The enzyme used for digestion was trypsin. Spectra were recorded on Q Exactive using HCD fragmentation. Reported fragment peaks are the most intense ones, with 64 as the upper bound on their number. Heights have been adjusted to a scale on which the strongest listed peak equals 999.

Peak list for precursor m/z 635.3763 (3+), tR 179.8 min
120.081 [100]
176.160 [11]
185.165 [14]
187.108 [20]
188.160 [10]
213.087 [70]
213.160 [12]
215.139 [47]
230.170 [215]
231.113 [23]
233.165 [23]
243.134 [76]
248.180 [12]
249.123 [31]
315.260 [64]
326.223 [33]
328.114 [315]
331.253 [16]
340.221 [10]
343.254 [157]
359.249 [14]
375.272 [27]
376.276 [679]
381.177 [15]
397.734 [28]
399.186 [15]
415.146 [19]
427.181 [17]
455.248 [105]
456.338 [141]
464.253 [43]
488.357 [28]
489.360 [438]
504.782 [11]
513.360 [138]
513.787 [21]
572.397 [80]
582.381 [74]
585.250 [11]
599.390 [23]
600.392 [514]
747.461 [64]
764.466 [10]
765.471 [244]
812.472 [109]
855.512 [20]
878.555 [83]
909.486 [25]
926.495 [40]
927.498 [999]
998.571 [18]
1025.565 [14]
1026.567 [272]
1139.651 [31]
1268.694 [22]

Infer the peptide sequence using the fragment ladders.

From precursor m/z 635.3763 and charge 3+, the neutral mass comes to 1903.107 Da.

y-ion ladder, read starting at the C-terminus, from H2O plus a proton (19.018):
y1 376.276: +357.258 = K(+229.16)
y2 489.360: +113.084 = L/I
y4 765.471: +276.111 = a gap that fits E + F (order open)
y5 878.555: +113.084 = L/I
From the final y ion to the full peptide (MH+): 1025.56 = an unassigned stretch

Series: b; read from: N-terminus; start: a proton (1.007):
b1 343.254: +342.247 = L/I with the terminal +229.16
b2 456.338: +113.084 = L/I
b3 513.360: +57.022 = G
b4 600.392: +87.032 = S
b6 812.472: +212.080 = a gap that fits D + P (order open)
b7 927.498: +115.026 = D
b8 1026.567: +99.069 = V
b9 1139.651: +113.084 = L/I
b10 1268.694: +129.043 = E
What remains between the final b ion and the whole peptide (MH+, less water)? 617.41 = an unassigned stretch

Between the cleavages of b 1268.694 and y 489.360, by the precursor mass: 147.07 = F

Partial sequence: (tmt)-LLGS(212.080 Da)DVLEFLK(tmt). Mass does not tell L from I, so L stands for either.

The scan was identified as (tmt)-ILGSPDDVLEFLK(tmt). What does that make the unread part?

212.080: PD, 212.080 by calculation
The whole peptide comes to 1903.107 Da, against 1903.107 measured.

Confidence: 99%
Peak labels: [(927.50, "b7"), (376.28, "y1"), (600.39, "b4"), (489.36, "y2"), (328.11, "internal PDD"), (1026.57, "b8"), (765.47, "y4"), (230.17, "cleaved tag"), (343.25, "b1"), (456.34, "b2"), (513.36, "b3"), (812.47, "b6"), (120.08, "imm F"), (878.56, "y5"), (572.40, "a4"), (243.13, "internal LE"), (582.38, "b4-H2O"), (213.09, "internal PD"), (747.46, "y4-H2O"), (315.26, "a1"), (215.14, "internal LE-CO"), (1139.65, "b9"), (909.49, "b7-H2O"), (1268.69, "b10"), (415.15, "internal SPDD"), (998.57, "a8"), (427.18, "internal PDDV"), (359.25, "y1-NH3"), (185.17, "internal VL-CO"), (213.16, "internal VL")]